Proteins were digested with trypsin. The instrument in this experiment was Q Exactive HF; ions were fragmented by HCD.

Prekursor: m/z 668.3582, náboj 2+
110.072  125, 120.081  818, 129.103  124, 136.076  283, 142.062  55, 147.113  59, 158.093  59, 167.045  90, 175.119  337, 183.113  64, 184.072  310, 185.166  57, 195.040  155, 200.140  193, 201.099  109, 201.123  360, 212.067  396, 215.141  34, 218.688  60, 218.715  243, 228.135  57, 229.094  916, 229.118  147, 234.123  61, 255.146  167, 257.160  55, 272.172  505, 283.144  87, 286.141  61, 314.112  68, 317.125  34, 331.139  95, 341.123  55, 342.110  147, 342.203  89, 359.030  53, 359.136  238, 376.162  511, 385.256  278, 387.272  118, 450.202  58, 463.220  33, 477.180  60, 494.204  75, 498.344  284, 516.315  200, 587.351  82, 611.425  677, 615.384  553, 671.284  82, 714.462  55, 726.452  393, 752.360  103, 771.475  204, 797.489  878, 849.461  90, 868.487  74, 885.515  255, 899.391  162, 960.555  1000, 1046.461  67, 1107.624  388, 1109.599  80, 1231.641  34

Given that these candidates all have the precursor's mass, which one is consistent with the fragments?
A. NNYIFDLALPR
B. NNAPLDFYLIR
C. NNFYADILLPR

Result: C, NNFYADILLPR. Totals of matched b and y ions: 5 for A, 3 for B and 11 for C.

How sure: 0.99
Fragment matches: y1 175.119, y2 272.172, y3 385.256, y4 498.344, y5 611.425, y6 726.452, y7 797.489, y8 960.555, y9 1107.624, b2 229.094, b3 376.162, y1-NH3 158.093, y2-NH3 255.146, b2-NH3 212.067, b3-NH3 359.136, a2 201.099, DI-CO internal 201.123, DI internal 229.118, DIL internal 342.203, YADI internal 463.220, immonium F 120.081, immonium Y 136.076